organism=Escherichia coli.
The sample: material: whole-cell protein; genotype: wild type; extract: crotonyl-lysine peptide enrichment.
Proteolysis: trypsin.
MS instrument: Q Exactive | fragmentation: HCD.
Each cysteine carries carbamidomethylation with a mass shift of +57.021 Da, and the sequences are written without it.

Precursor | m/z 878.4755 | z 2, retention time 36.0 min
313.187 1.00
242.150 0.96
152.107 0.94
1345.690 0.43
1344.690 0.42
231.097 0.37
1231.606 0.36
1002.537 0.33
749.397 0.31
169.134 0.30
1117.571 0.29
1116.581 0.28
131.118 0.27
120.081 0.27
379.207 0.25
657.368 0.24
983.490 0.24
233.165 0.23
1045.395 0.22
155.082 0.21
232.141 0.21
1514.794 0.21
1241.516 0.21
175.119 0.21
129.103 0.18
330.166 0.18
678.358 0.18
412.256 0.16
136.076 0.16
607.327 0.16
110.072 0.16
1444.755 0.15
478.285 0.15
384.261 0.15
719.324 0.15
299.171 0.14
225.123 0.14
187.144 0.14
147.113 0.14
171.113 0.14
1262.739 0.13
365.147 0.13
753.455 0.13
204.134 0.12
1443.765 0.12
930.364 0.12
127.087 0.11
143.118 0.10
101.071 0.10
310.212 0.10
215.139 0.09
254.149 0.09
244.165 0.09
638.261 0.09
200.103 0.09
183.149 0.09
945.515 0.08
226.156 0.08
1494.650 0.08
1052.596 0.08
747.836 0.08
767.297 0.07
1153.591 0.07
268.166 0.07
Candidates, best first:
  LQAVLDNGK(cr)AAEVFGR (prob. 0.99)
Monoisotopic mass: 1754.9315 Da; Mass error: +2.8 ppm; Share of listed intensity explained: 51%; Protein match: Thymidine phosphorylase (deoA, Q8XB35); Residues the ladder does not order: L1-Q2, A11-V13
Annotated peaks:
b3 313.19
b2 242.15
y12 iso1 1345.69
y12 1344.69
y11 1231.61
y9 1002.54
y7 749.40
y10 1116.58
imm(F) 120.08
y3 379.21
y2 232.14
y14 1514.79
y1 175.12
y6 678.36
b4 412.26
a4 384.26
QAV internal 299.17
b2-17 225.12
AV internal 171.11
y13 1443.77
AV-28 internal 143.12
imm(Q) 101.07
GK(cr) internal 254.15
QA internal 200.10
y8 945.52
GK(cr)-28 internal 226.16
K(cr)A internal 268.17